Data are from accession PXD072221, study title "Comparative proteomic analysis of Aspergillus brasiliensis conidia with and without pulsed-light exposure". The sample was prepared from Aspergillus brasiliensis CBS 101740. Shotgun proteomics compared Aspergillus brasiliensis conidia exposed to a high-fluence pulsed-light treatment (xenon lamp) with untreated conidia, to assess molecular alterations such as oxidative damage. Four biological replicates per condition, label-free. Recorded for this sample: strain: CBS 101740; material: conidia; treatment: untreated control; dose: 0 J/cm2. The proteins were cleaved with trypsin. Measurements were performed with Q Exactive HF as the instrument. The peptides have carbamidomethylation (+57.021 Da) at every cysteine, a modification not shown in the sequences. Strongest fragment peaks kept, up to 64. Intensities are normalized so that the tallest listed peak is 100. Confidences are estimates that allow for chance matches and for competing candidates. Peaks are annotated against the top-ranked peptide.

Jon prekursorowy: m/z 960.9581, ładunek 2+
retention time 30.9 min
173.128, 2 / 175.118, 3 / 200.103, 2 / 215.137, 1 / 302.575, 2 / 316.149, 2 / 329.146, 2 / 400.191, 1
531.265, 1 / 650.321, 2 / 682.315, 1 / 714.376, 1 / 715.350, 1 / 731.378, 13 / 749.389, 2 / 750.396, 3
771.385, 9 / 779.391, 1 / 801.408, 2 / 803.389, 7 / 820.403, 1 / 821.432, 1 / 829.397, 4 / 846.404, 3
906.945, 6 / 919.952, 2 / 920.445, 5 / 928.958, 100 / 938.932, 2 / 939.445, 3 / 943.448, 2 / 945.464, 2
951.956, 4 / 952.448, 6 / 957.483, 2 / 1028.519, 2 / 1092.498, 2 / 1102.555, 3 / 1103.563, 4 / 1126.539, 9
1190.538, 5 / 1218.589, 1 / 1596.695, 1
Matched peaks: y1 +R (175.118); y4 +NNQ (531.265); y6 +VT (731.378); y7 +D (846.404); y8 +V (945.464); y9 +M(+15.99) (1092.498); y11 2+ +RD (682.315); y13 2+ +LE (803.389); b3 +TVD (316.149); b6 +LER (714.376); b7 +D (829.397); b10 +M(+15.99)VD (1190.538); y3-NH3 (400.191); y11-CH4SO 2+ (650.321); y13-CH4SO 2+ (771.385); b10-CH4SO (1126.539); a2 (173.128); a7 (801.408); p-CH4SO 2+ (928.958); p-H2O 2+ (951.956); p-NH3 2+ (952.448)
Call: TVDLERDM(+15.99)VDVTNNQR
Posterior probability: 0.99
PTMs: oxidation on M8
Theoretical neutral mass: 1919.9007 Da
Mass error: +0.5 ppm
Share of listed intensity explained: 78%
Bond coverage: 9 of 15
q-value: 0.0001
Precursor neutral mass: 1919.902 Da